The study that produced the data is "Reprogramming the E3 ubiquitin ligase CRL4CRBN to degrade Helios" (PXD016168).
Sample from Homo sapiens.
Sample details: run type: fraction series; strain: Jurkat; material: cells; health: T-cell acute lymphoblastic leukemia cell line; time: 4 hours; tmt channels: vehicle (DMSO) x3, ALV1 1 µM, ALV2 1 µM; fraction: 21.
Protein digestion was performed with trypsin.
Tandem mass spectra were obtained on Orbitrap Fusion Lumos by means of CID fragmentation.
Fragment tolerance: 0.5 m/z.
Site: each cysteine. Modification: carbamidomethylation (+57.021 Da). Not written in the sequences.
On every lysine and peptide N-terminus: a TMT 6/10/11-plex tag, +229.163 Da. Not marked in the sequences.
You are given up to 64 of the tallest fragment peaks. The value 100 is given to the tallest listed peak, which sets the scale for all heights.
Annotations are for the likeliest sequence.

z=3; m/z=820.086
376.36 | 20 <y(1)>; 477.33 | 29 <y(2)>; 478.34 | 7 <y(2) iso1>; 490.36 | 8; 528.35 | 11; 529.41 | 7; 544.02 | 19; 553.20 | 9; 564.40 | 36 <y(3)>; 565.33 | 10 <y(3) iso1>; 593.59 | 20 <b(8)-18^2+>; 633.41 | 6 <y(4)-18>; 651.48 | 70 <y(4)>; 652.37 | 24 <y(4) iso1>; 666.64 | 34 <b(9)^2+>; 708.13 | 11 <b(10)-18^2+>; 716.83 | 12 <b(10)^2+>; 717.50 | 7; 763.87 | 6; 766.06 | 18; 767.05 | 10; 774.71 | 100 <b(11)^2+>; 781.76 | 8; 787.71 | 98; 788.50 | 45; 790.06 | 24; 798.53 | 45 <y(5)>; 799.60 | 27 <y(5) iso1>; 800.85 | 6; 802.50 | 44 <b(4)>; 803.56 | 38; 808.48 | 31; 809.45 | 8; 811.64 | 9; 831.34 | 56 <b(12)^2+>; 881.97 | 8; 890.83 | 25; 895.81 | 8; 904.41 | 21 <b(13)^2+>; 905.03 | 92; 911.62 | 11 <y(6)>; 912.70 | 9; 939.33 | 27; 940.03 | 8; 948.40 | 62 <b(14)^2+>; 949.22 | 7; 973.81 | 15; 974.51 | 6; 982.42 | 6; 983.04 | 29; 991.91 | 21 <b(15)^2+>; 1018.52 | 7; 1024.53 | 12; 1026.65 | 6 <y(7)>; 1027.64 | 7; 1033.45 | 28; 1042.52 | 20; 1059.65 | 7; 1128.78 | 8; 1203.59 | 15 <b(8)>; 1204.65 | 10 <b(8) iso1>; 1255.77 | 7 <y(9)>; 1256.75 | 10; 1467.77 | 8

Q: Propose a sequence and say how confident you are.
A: HFCQTNSVQTDLFSSTK [99%]

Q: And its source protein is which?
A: Bifunctional 3'-5' exonuclease/ATP-dependent helicase WRN (WRN, Q14191), residues 1221 to 1237.